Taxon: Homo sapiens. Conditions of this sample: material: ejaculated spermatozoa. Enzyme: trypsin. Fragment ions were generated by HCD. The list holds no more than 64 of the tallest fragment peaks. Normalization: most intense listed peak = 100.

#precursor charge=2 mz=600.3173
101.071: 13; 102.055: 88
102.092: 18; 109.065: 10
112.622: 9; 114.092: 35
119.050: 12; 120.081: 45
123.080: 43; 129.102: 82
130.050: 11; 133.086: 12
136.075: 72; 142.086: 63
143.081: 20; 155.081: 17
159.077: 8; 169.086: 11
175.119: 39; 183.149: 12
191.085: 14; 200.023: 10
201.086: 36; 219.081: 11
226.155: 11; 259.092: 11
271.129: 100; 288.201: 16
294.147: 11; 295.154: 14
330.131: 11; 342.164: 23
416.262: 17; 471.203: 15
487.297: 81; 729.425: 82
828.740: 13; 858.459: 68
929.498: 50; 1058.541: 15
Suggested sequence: [+42.0106]-VEAEELAQLR
Chance of being right: 99%
Modified residues: acetylation on the N-terminus; Elemental formula: C51H86N14O19; Cleavages seen: 8 of 9; Protein's organism: Homo sapiens; Precursor neutral mass: 1198.620 Da; Order not shown by the fragments: E5-L6
What each peak is: imm Q (101.07) | imm E (102.06) | a1 (114.09) | b1 (142.09) | y1 (175.12) | internal EA (201.09) | internal EE (259.09) | b2 (271.13) | y2 (288.20) | b3 (342.16) | y3 (416.26) | b4 (471.20) | y4 (487.30) | y6 (729.43) | y7 (858.46) | y8 (929.50) | y9 (1058.54)